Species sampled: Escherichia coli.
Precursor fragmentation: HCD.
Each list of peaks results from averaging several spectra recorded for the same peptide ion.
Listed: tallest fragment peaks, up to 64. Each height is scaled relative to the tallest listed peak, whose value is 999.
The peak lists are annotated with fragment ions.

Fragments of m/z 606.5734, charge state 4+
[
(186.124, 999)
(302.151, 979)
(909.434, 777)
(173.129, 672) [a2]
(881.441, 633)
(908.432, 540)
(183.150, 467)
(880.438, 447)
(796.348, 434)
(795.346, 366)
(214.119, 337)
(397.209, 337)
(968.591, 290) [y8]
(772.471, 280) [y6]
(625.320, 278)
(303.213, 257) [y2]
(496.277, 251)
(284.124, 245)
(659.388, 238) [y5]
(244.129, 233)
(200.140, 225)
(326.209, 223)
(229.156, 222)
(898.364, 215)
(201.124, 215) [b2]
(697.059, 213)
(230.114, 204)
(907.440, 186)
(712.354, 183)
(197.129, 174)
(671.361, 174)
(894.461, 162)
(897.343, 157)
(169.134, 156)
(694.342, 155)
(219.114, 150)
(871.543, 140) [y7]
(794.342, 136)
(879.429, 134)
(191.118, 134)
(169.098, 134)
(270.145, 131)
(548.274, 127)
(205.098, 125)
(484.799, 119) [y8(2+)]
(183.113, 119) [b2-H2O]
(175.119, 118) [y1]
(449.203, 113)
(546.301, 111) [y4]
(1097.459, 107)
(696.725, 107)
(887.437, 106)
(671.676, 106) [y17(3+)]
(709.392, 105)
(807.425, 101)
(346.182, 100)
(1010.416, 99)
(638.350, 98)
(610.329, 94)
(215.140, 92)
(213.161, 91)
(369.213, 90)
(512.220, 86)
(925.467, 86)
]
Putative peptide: SLPIPNHYGVDDFPVIIQDKR
Match confidence: 99%
Theoretical neutral mass: 2422.2645 Da; Matched intensity: 18%; Protein: Cell division protein FtsP (ftsP, P26648); Location: 170-190